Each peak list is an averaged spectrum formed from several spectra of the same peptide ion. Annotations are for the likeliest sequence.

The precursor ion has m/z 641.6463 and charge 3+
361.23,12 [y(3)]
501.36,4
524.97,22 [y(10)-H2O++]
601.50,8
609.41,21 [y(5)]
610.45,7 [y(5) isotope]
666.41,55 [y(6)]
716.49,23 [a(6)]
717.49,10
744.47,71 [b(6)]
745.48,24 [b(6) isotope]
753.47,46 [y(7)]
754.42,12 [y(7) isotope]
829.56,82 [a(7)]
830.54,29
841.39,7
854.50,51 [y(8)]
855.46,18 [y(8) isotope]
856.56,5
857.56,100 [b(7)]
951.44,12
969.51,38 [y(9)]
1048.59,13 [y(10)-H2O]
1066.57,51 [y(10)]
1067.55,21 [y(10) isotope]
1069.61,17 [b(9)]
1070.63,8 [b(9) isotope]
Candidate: DIDRPFIPDTSGFTGER (confidence 0.99)
Chemical formula: C84H127N23O29
Monoisotopic mass: 1921.9170 Da
Intensity explained: 90%
Backbone bonds with an ion: 8 of 16
Stretches of unproven order: D1-F6, F13-T14, G15-R17

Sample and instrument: The sample was sourced from Zea mays. Precursor fragmentation: HCD. MS2 resolution: low (0.5 m/z tolerance).